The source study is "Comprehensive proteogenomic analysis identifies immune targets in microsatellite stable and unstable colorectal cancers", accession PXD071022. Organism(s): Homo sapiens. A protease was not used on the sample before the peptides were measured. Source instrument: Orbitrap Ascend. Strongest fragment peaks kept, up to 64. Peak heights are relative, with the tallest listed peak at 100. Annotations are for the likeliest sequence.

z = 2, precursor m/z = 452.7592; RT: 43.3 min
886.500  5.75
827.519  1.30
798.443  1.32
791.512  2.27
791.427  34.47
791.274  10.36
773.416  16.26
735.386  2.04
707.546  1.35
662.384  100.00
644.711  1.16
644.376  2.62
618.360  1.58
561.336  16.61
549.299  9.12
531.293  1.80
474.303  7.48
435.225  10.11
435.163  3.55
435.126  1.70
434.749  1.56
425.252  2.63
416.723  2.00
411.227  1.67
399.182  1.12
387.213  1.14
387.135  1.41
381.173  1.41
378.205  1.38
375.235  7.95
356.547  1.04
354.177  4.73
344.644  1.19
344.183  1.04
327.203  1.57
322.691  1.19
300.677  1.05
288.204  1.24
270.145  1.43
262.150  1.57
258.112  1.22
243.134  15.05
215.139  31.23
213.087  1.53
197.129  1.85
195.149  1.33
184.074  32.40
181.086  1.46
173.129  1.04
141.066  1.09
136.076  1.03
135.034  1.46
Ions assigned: 288.204 = y2, 375.235 = y3, 474.303 = y4, 561.336 = y5, 662.384 = y6, 791.427 = y7, 243.134 = b2, 344.183 = b3, 773.416 = b7, 387.213 = b7²⁺, 644.376 = y6-H2O, 322.691 = y6-H2O²⁺, 378.205 = b7-H2O²⁺, 215.139 = a2
Peptide call: IETSVSRI
Match confidence: almost certain, 99%
Mods: none
Chemical formula: C38H69N11O14
Calculated mass: 903.5025 Da
Precursor mass error: +1.4 ppm
Intensity explained: 66%
Bonds covered: 7 of 7
Protein: Disco-interacting protein 2 homolog B (DIP2B, Q9P265)
Location: 1479-1486
Organism: Homo sapiens
Neutral mass: 903.504 Da
Residues the ladder does not order: none